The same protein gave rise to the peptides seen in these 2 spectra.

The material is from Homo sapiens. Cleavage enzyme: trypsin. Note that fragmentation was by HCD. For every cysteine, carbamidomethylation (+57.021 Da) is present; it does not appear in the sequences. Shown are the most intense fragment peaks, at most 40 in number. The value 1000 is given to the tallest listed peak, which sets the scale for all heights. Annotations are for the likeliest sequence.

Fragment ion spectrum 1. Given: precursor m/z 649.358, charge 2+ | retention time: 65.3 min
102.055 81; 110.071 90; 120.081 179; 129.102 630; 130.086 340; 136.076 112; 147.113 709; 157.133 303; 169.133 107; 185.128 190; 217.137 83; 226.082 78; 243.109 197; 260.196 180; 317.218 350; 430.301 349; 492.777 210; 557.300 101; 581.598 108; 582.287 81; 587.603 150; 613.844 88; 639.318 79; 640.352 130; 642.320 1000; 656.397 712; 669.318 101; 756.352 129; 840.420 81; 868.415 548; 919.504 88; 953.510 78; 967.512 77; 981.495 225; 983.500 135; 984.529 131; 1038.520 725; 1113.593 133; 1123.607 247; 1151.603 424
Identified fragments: 147.113 (y1 +K) | 260.196 (y2 +L) | 317.218 (y3 +G) | 430.301 (y4 +L) | 656.397 (y6 +PE) | 492.777 (y9++ +GRD) | 1113.593 (y10 +E) | 557.300 (y10++) | 613.844 (y11++ +L) | 185.128 (b2 +AL) | 642.320 (b6) | 868.415 (b8 +PE) | 981.495 (b9 +L) | 1038.520 (b10 +G) | 1151.603 (b11 +L) | 129.102 (y1-H2O) | 130.086 (y1-NH3) | 967.512 (y9-NH3) | 157.133 (a2) | 840.420 (a8) | 953.510 (a9) | 1123.607 (a11) | 640.352 (parent-H2O++) | 102.055 (imm E)
Call: ALEGRDPELGLK
P(correct): 0.99

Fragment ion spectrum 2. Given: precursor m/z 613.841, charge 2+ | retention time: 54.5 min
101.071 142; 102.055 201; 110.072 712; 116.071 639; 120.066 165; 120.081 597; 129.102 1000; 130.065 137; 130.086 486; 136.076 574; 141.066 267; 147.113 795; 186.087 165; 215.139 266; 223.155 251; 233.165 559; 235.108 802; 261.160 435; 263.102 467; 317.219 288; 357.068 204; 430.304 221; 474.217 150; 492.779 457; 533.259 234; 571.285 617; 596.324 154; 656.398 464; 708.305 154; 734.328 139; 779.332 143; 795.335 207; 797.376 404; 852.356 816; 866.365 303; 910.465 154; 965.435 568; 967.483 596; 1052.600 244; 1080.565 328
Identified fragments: 147.113 (y1 +K) | 317.219 (y3 +GL) | 430.304 (y4 +L) | 656.398 (y6 +PE) | 492.779 (y9++ +GRD) | 571.285 (b5) | 797.376 (b7 +PE) | 910.465 (b8 +L) | 967.483 (b9 +G) | 1080.565 (b10 +L) | 129.102 (y1-H2O) | 130.086 (y1-NH3) | 215.139 (a2) | 102.055 (imm E)
Call: LEGRDPELGLK
P(correct): 0.99

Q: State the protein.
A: Elongation factor Tu, mitochondrial (TUFM, P49411).

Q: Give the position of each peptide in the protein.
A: ALEGRDPELGLK (226-237), LEGRDPELGLK (227-237).

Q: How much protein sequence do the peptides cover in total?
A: The covered part amounts to 12 of 455 residues (3%).